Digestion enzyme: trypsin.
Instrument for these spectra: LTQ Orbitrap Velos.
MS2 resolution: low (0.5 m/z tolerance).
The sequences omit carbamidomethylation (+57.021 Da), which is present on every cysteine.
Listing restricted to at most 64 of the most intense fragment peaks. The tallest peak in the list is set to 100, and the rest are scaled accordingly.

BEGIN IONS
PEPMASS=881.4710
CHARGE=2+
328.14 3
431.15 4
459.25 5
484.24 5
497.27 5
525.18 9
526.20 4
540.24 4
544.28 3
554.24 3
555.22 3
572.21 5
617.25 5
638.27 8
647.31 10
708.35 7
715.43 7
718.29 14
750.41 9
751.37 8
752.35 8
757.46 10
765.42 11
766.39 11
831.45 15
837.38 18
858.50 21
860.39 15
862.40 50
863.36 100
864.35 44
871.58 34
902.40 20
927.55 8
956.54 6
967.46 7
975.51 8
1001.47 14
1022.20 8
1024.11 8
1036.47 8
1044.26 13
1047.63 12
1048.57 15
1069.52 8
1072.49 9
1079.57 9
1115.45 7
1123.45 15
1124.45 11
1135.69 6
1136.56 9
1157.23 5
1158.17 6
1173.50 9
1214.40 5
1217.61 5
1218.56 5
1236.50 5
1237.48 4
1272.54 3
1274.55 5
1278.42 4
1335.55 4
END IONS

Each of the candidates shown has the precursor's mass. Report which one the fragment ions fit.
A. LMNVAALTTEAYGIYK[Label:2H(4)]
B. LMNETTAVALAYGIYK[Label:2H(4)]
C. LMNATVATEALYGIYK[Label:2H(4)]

The answer is B. Count of matched b and y ions: 9 for A, 15 for B and 6 for C.

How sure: very strong, 99%
What each peak is: 484.24 [y4+], 572.21 [b5-NH3+], 638.27 [y12++], 647.31 [y5+], 718.29 [y6+], 750.41 [y14-H2O++], 831.45 [y7+], 860.39 [b8+], 902.40 [y8+], 1001.47 [y9+], 1072.49 [y10+], 1115.45 [b11+], 1173.50 [y11+], 1274.55 [y12+], 1278.42 [b12+], 1335.55 [b13+]